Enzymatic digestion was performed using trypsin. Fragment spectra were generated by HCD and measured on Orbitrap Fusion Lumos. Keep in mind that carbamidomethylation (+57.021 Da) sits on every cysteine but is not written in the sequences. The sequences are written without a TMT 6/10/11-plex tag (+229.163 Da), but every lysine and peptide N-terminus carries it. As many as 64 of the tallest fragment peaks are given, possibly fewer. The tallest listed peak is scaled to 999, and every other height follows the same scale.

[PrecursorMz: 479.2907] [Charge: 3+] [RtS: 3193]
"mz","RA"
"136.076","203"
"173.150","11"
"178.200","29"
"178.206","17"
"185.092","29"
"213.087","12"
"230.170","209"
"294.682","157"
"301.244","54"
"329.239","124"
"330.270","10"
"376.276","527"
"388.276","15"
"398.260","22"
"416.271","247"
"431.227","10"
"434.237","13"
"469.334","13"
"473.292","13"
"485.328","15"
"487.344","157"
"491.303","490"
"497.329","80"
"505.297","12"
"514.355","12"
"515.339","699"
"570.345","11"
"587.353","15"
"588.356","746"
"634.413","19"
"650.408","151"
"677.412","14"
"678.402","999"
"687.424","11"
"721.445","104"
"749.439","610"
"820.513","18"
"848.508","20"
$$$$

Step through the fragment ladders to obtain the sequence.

A neutral mass of 1434.850 Da follows from the precursor at m/z 479.2907 with charge 3+.

From the C-terminus, the y series, with water plus one proton (19.018) as its origin:
y1 376.276: +357.258 = K(+229.16)
y2 491.303: +115.027 = D
y3 588.356: +97.053 = P
y4 687.424: +99.068 = V
Remainder from the last y ion to MH+: 748.43 = a gap, left open

We read the b series from the N-terminus, starting from a proton (1.007):
b1 329.239: +328.232 = V with the terminal +229.16
b2 416.271: +87.032 = S
b3 515.339: +99.068 = V
b4 678.402: +163.063 = Y
b5 749.439: +71.037 = A
b6 848.508: +99.069 = V
The gap from the last b ion to the whole peptide (MH+, less water) is 569.34, which corresponds to a gap, left open

The peptide that matches is VSVYAVPDK, with a calculated mass of 1434.849 Da.

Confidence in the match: 99%
Peaks accounted for: 678.402 (b4), 588.356 (y3), 515.339 (b3), 749.439 (b5), 376.276 (y1), 491.303 (y2), 416.271 (b2), 230.170 (whole tag), 136.076 (immonium Y), 294.682 (y3^2+), 487.344 (a3), 650.408 (a4), 329.239 (b1), 721.445 (a5), 497.329 (b3-H2O), 301.244 (a1), 185.092 (int. PD-CO), 398.260 (b2-H2O), 848.508 (b6), 820.513 (a6), 388.276 (a2), 473.292 (precursor-H2O^3+), 213.087 (int. PD), 687.424 (y4), 570.345 (y3-H2O), 431.227 (int. YAVP)